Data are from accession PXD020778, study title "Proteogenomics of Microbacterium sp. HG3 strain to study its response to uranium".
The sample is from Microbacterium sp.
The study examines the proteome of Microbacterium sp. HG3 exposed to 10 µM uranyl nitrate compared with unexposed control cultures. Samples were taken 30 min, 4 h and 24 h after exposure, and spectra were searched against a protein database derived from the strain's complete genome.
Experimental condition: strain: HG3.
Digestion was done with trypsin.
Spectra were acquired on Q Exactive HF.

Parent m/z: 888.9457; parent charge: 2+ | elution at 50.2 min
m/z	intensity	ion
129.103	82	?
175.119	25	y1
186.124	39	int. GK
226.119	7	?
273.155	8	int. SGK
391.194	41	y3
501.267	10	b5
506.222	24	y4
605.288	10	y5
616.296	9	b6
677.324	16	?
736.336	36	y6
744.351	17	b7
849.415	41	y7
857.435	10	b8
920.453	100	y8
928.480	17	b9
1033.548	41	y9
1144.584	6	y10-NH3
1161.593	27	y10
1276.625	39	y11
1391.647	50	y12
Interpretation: ISGKDDQIALMVDSER
Confidence in the match: confident, 99%
Calculated monoisotopic mass: 1775.8724 Da | Error: +2.5 ppm | Matched intensity: 84% | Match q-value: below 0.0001 | Precursor neutral mass: 1775.877 Da